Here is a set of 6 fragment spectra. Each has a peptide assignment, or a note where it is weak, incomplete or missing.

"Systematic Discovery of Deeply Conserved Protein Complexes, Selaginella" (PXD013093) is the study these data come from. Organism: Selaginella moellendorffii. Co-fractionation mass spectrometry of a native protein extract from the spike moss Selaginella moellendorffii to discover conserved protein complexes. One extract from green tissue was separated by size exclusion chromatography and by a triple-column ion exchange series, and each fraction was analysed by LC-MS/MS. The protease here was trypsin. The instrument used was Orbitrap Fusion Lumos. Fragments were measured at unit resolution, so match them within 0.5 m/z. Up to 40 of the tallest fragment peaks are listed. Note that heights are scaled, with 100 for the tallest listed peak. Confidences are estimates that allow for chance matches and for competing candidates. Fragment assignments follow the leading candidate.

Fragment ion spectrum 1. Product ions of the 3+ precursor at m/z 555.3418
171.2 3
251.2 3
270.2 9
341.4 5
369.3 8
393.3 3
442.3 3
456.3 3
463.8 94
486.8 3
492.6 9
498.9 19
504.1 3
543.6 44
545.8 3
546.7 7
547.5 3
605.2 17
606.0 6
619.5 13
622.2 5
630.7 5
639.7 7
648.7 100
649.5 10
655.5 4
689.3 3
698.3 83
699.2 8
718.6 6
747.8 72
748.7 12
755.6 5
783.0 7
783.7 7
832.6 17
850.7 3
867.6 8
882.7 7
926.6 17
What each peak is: y13^2+ 648.7 | y14^2+ 698.3 | y15^2+ 747.8 | y15^3+ 498.9 | y12^2+ 605.2 | b3 270.2 | b4 369.3 | y9 882.7 | y16^2+ 783.0 | b5 456.3 | y8^2+ 393.3 | b2 171.2
Proposed sequence: VAVVSTPKPGAGQVLLK (prob. 95%)
Share of listed intensity explained: 52%
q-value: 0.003
Source protein: Enoyl reductase (ER) domain-containing protein (SELMODRAFT_271100, D8RU69)

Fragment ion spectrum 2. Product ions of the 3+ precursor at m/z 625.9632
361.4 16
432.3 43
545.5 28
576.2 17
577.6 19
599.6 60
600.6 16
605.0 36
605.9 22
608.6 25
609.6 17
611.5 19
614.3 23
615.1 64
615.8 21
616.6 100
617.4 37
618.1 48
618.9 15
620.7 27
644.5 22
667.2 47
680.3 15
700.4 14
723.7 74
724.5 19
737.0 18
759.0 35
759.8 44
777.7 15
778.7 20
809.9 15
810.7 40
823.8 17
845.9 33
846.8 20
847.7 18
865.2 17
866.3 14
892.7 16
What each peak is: none
Proposed sequence: no reliable match

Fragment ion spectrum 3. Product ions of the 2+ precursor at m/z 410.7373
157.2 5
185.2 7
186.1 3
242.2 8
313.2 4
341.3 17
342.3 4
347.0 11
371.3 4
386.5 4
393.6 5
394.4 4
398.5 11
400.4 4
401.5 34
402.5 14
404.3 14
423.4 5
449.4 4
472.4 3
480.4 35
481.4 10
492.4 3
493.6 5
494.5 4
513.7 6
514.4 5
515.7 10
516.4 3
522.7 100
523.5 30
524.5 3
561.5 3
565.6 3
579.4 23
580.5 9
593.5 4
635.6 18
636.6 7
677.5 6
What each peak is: y4 480.4 | p-18^2+ 401.5 | y5 579.4 | b4 341.3 | y6^2+ 347.0 | b5 398.5 | y4 isotope 481.4 | y5 isotope 580.5 | b3 242.2 | y3 423.4 | y1-18 157.2 | y5-18 561.5
Proposed sequence: GAIVGFTR (prob. 70%); alternatively another sequence or form (prob. 30%)

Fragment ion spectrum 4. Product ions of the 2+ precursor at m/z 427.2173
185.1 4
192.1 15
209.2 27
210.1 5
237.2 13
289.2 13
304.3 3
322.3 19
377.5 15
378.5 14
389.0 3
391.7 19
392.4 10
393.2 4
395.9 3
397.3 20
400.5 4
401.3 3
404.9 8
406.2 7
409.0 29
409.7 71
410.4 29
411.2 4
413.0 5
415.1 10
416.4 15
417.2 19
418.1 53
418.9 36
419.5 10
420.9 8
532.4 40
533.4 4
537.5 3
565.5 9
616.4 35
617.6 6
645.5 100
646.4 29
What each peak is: y5 645.5 | y4 532.4 | y5 isotope 646.4 | b2 209.2 | y6^2+ 391.7 | b3 322.3 | y2 289.2 | b5 565.5 | y4 isotope 533.4 | b3-18 304.3 | a5 537.5
Proposed sequence: AHLNENR (prob. 90%)
Share of listed intensity explained: 37%
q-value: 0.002

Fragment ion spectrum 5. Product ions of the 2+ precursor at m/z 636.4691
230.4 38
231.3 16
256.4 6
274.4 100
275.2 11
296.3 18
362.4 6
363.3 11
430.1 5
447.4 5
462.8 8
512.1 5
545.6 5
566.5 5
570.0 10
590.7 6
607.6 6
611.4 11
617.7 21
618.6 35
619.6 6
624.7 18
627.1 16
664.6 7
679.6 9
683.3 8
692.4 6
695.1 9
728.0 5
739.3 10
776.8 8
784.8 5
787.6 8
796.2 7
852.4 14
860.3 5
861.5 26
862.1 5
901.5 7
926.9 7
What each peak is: none
Proposed sequence: not identified

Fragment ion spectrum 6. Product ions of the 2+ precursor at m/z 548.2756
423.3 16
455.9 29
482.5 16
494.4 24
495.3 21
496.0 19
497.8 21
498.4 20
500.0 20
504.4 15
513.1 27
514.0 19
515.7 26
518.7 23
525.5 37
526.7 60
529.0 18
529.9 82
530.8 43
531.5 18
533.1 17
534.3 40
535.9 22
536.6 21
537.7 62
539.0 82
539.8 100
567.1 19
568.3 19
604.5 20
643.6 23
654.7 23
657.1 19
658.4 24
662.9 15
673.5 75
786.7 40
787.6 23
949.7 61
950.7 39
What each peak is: b6 673.5 | b8 949.7 | b7 786.7 | b8 isotope 950.7 | b7 isotope 787.6 | y3 423.3
Proposed sequence: TREGNDLYK (prob. 40%); alternatively another sequence or form (prob. 60%)